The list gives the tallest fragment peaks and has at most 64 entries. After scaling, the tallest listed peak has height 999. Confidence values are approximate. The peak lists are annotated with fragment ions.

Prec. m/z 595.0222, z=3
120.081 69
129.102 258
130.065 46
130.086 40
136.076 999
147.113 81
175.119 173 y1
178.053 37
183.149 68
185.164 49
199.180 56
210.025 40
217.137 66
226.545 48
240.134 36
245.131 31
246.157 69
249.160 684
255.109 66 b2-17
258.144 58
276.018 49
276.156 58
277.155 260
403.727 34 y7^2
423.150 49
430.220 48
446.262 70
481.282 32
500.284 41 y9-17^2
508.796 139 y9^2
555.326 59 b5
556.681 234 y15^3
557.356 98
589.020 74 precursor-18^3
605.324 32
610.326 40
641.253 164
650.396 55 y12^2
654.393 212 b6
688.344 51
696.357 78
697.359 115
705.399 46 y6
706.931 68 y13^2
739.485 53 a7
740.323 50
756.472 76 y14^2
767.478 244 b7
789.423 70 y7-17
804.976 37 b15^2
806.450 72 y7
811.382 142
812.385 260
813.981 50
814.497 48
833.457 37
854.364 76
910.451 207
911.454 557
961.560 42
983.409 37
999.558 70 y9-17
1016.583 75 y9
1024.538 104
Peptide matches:
  DRVIAVIPITSTVSRR (confidence 0.99)
Chemical formula: C77H139N25O23 | Theoretical neutral mass: 1782.0476 Da | Intensity explained: 26% | Measured neutral mass: 1782.045 Da | Residues whose order the peaks leave open: P8-I9, S11-R15
Looks chimeric with: YLVDSYGIEK (2+), giving y1 147.113, y2 276.156, b2 277.155, y4 446.262, y6 696.357, y7 811.382, y8 910.451, b8 911.454

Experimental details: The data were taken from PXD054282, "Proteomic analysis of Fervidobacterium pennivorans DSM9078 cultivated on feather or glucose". Material from Fervidobacterium pennivorans DSM 9078 was analysed. The sample: strain: DSM 9078; genome: CP003260. Digest: trypsin. Spectrometer: Orbitrap Exploris 480.